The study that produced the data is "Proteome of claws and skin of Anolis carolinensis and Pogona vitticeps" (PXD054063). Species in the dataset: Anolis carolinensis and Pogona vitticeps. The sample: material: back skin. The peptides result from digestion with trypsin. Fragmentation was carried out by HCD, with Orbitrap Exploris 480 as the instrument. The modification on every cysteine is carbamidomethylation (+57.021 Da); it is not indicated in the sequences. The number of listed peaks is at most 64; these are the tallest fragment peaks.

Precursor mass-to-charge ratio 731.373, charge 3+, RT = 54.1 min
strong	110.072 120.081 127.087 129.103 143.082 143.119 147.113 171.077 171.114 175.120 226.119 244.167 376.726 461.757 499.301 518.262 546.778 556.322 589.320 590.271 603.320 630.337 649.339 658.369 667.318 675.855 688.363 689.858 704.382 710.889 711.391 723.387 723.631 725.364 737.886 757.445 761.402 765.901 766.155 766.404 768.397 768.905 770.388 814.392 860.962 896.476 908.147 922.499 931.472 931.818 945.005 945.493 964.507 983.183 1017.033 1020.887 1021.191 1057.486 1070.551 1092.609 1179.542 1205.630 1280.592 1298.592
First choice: RISMGLVQGAGGGGHFSGGFSGR 0.90
Modifications: none | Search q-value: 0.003 | Species: Pogona vitticeps | Precursor neutral mass: 2191.097 Da | Stretches of unproven order: R1-L6, Q8-A10, G11-H15, S17-G22
Marked peaks: imm(H) at 110.072; imm(F) at 120.081; b_2-NH3++ at 127.087; y_1 at 175.120; y_13++ at 590.271; b_6 at 658.369; y_7 at 667.318; b_15++ at 689.858; parent-H2O+++ at 725.364; b_7 at 757.445; y_8 at 814.392; y_13 at 1179.542